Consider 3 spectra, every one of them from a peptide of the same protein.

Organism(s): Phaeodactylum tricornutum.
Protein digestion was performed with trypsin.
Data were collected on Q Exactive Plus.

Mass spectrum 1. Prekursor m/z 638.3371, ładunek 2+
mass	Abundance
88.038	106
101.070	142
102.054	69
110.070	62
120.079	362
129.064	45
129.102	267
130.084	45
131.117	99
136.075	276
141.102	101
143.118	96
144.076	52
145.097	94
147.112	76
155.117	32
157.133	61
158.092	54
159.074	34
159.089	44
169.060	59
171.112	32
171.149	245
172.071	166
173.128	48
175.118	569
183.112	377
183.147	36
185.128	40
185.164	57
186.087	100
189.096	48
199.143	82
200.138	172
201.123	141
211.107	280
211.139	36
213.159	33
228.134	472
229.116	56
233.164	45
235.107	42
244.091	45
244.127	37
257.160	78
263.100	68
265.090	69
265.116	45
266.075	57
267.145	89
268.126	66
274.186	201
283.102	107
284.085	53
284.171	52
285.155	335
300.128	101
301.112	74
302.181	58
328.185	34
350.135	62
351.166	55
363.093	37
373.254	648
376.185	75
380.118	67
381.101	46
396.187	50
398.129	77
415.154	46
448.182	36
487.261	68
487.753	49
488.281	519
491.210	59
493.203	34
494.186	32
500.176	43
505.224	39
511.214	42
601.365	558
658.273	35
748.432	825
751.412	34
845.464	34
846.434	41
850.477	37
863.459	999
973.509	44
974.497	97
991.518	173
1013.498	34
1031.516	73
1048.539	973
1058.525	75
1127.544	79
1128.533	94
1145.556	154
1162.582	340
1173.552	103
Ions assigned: 88.038 is imm(D), 101.070 is imm(Q), 120.079 is imm(F), 144.076 is int. NG-CO, 158.092 is y1-NH3+, 171.149 is int. VV-CO, 172.071 is int. NG, 175.118 is y1+, 186.087 is int. GQ, 199.143 is int. VV, 200.138 is a2+, 201.123 is int. LD-CO, 211.107 is b2-NH3+, 228.134 is b2+, 229.116 is int. LD, 235.107 is int. DF-CO, 244.091 is int. QD, 257.160 is a3+, 263.100 is int. DF, 267.145 is b3-H2O+, 268.126 is b3-NH3+, 274.186 is y2+, 285.155 is b3+, 300.128 is int. NGQ, 301.112 is int. GQD, 328.185 is int. LDV, 373.254 is y3+, 376.185 is int. DFL, 396.187 is b4-NH3+, 415.154 is int. NGQD, 448.182 is int. GQDF, 487.261 is y8-H2O++, 487.753 is y8-NH3++, 488.281 is y4+, 491.210 is int. DFLD, 511.214 is b5-NH3+, 601.365 is y5+, 748.432 is y6+, 846.434 is y7-NH3+, 863.459 is y7+, 973.509 is y8-H2O+, 974.497 is y8-NH3+, 991.518 is y8+, 1031.516 is y9-NH3+, 1048.539 is y9+, 1145.556 is y10-NH3+, 1162.582 is y10+
ID: INGQDFLDVVR 0.99

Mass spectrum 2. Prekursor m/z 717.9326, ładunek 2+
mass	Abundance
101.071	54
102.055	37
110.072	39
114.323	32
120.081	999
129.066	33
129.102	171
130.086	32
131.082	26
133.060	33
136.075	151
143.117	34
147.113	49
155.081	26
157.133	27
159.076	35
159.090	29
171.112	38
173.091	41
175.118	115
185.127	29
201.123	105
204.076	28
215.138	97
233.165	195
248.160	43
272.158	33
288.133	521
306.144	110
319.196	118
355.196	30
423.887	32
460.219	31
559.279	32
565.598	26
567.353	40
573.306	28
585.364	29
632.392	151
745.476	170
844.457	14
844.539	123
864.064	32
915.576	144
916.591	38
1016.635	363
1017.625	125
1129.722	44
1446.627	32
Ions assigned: 120.081 is imm(F), 129.102 is y1-H2O+, 130.086 is y1-NH3+, 131.082 is a2+, 143.117 is int. AV-CO, 147.113 is y1+, 155.081 is int. TA-H2O, 157.133 is int. LA-CO, 159.076 is b2+, 171.112 is int. AV, 173.091 is int. TA, 185.127 is int. LA, 201.123 is int. LS, 215.138 is int. IT, 248.160 is y2+, 272.158 is int. TAV, 288.133 is b3-H2O+, 306.144 is b3+, 319.196 is y3+, 573.306 is b6-H2O+, 632.392 is y6+, 745.476 is y7+, 844.539 is y8+, 915.576 is y9+, 1016.635 is y10+, 1129.722 is y11+
ID: GTFITAVLSLLATK 0.99

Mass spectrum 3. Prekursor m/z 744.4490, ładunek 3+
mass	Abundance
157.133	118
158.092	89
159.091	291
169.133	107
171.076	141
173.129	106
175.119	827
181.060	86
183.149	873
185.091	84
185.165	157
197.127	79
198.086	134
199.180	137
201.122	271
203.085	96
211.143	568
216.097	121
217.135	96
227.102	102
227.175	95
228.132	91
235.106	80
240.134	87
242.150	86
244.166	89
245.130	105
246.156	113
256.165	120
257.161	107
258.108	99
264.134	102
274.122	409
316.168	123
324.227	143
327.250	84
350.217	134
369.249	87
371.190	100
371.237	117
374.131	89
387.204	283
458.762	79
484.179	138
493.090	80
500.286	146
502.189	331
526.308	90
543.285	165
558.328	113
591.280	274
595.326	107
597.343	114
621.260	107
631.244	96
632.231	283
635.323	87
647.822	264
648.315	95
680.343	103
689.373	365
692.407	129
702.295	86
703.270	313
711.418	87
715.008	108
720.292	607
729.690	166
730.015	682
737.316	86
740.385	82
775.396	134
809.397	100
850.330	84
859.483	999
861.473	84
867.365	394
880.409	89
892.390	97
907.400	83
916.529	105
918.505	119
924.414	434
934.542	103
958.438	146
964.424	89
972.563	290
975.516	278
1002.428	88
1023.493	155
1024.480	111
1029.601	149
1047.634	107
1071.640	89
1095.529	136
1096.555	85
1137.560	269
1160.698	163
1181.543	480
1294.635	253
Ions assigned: 158.092 is y1-NH3+, 175.119 is y1+, 185.165 is a2+, 246.156 is y2+, 256.165 is int. ALA, 350.217 is b3+, 458.762 is b9-H2O++, 558.328 is y5+, 689.373 is y6+, 859.483 is y8+, 916.529 is b9-H2O+, 934.542 is b9+, 972.563 is y9+, 1029.601 is b10-H2O+, 1047.634 is b10+, 1071.640 is y10+, 1160.698 is b11+
ID: VIHPLVTSSILVLGLMQALAR 0.99

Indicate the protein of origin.
Uncharacterized protein (PHATRDRAFT_12346, B7FYN5).

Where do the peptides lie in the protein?
GTFITAVLSLLATK (135-148), VIHPLVTSSILVLGLMQALAR (183-203), INGQDFLDVVR (204-214).

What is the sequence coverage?
46 out of 408 residues (11%).